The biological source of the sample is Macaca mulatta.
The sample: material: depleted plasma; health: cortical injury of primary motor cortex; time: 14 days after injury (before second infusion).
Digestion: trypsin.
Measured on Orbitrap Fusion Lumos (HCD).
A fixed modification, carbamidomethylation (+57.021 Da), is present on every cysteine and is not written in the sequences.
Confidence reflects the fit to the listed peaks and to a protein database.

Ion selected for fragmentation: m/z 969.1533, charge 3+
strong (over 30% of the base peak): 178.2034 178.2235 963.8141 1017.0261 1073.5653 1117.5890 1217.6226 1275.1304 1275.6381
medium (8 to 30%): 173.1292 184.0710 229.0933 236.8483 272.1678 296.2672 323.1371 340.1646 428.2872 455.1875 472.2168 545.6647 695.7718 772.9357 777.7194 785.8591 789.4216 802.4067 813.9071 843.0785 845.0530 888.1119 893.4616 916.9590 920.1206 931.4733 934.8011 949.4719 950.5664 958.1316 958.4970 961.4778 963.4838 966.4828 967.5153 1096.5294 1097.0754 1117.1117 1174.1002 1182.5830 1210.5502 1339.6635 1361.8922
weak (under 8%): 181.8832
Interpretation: NNKDSNSLTTNIMEILRGDIVSSNNR
ID confidence: probable
Modifications: none
Chemical formula: C117H201N39O45S
Theoretical neutral mass: 2904.4359 Da
Precursor mass error: +0.7 ppm
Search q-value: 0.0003
Precursor neutral mass: 2904.438 Da
Peak labels: 1275.6381 (y_23(2+) iso1); 963.8141 (parent-17(3+) iso1); 1275.1304 (y_23(2+)); 1117.5890 (y_10); 1217.6226 (y_22(2+)); 1017.0261 (y_18(2+)); 1073.5653 (y_19(2+)); 963.4838 (parent-17(3+)); 1174.1002 (y_21(2+)); 472.2168 (b_4); 966.4828 (y_17(2+)); 229.0933 (b_2); 961.4778 (y_9); 340.1646 (b_3-17); 789.4216 (y_7); 455.1875 (b_4-17); 802.4067 (y_14(2+))